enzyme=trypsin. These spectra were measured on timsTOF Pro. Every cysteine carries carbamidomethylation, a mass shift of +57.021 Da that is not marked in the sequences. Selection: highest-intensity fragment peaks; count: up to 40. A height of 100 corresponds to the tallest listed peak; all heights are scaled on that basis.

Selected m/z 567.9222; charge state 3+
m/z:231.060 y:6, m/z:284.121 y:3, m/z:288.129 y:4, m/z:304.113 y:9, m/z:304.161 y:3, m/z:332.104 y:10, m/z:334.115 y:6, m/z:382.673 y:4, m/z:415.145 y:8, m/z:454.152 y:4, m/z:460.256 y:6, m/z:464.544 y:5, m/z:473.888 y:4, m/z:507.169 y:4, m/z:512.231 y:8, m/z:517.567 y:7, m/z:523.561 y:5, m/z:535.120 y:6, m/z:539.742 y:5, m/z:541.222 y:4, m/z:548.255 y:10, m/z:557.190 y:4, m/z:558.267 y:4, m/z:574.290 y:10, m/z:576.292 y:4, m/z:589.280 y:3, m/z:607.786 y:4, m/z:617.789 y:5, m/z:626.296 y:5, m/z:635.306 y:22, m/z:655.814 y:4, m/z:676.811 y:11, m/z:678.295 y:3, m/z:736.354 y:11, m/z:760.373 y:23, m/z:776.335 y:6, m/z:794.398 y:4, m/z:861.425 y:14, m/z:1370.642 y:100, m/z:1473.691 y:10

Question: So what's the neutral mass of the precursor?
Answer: Neutral mass = 3 × (m/z − 1.00728) = 1700.745 Da.

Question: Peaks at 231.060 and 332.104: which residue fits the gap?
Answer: Peak-to-peak difference 101.044; matches threonine (T), residue mass 101.048.

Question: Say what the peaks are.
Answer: {"y2 +ER": 304.161, "y4 +GV": 460.256, "y5 +N": 574.290, "y6 +W": 760.373, "y7 +T": 861.425, "y11 2+": 635.306, "y12 +T": 1370.642, "y13 2+ +T": 736.354, "b2 +DN(deam)": 231.060, "b3 +T": 332.104, "y9-H2O 2+": 548.255, "y11-H2O 2+": 626.296, "y12-H2O 2+": 676.811, "b4-H2O": 415.145, "a3": 304.113}

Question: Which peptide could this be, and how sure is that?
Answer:
1. DN(deam)TTGVDHTWNGVER | 0.95

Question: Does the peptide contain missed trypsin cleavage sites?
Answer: Zero missed sites.

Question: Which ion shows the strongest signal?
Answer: The ion y12 gives the peak at m/z 1370.642; it corresponds to the last 12 residues (TGVDHTWNGVER), charge 1+.

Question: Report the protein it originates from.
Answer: TonB-dependent receptor (BKM63_07250, A0A1J7BVF0), residues 529 to 543 (other genes whose proteins hold it: 1).